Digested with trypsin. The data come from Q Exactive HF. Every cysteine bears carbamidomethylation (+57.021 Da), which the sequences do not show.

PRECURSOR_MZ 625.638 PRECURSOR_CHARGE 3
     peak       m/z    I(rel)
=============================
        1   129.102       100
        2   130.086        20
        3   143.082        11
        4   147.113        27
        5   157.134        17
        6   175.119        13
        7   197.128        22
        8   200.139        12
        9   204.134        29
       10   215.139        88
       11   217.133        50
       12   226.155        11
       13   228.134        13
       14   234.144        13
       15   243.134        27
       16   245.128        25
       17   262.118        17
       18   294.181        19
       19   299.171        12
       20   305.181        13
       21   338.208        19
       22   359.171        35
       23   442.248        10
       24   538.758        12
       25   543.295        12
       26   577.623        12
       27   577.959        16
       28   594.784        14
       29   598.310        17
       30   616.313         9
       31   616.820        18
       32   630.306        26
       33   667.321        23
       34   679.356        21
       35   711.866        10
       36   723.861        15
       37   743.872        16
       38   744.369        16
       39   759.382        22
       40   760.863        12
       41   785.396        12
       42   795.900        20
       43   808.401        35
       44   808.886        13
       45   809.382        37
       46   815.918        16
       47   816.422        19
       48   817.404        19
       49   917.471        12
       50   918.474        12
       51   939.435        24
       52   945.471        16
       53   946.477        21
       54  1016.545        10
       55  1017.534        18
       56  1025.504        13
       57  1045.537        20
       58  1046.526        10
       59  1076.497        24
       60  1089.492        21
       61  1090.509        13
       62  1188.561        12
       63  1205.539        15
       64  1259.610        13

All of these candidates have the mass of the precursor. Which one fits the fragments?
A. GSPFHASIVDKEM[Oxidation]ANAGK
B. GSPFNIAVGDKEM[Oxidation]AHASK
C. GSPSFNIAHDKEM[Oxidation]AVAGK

Pick B, GSPFNIAVGDKEM[Oxidation]AHASK.

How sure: confident
Assigned peaks: {"y1-H2O": 129.102, "y1-NH3": 130.086, "y1": 147.113, "int(AVG)": 228.134, "y2": 234.144, "int(NIA)": 299.171, "y3": 305.181, "int(PFN)": 359.171, "y4": 442.248, "int(PFNIA)": 543.295, "y16 3+": 577.623, "y16 3+ M+1": 577.959, "y11 2+": 594.784, "b6-H2O": 598.310, "b6": 616.313, "y12 2+": 630.306, "y14-CH4SO 2+": 711.866, "y14 2+": 743.872, "y14 2+ M+1": 744.369, "y15-H2O 2+": 808.401, "y15-NH3 2+": 808.886, "y15 2+": 817.404, "y10-CH4SO": 1025.504, "y10": 1089.492, "y11": 1188.561, "y12": 1259.610}